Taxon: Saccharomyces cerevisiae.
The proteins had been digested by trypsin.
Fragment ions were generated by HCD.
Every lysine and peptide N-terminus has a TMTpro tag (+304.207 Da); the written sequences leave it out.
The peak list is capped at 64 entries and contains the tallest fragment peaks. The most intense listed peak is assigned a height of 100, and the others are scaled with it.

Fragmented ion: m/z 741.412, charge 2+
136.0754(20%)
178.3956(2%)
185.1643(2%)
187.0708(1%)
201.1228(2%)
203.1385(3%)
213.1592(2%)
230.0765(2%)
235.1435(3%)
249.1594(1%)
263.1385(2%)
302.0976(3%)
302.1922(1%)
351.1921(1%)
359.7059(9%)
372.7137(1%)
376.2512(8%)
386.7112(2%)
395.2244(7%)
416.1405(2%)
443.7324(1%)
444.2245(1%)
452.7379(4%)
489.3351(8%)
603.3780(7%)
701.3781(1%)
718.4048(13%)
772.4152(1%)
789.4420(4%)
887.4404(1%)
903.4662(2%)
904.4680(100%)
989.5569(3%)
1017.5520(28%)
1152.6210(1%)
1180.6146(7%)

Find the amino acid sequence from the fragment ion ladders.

Neutral precursor mass: 1480.809 Da, from m/z 741.412 at charge 2+.

b ladder from the N-terminus, baseline proton = 1.007:
b1 376.2512: +375.2439 = A with the terminal +304.21
b2 489.3351: +113.0839 = L/I
b3 603.3780: +114.0429 = N
b4 718.4048: +115.0268 = D
b5 789.4420: +71.0372 = A
b6 904.4680: +115.0260 = D
b7 1017.5520: +113.0840 = L/I
b8 1180.6146: +163.0626 = Y
Last b ion to whole peptide (MH+, less water): 283.19 = an unread stretch

What the steps support is ALNDADLY(283.19 Da); they leave the rest open. Mass does not tell L from I, so L stands for either.

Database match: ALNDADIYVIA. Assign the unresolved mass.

283.19 Da is VIA, whose residues add up to 283.190.
The peptide's calculated mass is 1480.810 Da.

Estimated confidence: near certain, 99%
Fragment assignments: 136.08 (immonium Y), 185.16 (internal-VI-CO), 187.07 (internal-DA), 203.14 (y2), 213.16 (internal-VI), 230.08 (internal-ND), 235.14 (internal-YV-CO), 263.14 (internal-YV), 302.10 (internal-DAD), 376.25 (b1), 416.14 (internal-NDAD), 489.34 (b2), 603.38 (b3), 701.38 (b4-NH3), 718.40 (b4), 772.42 (b5-NH3), 789.44 (b5), 887.44 (b6-NH3), 904.47 (b6), 989.56 (a7), 1017.55 (b7), 1152.62 (a8), 1180.61 (b8)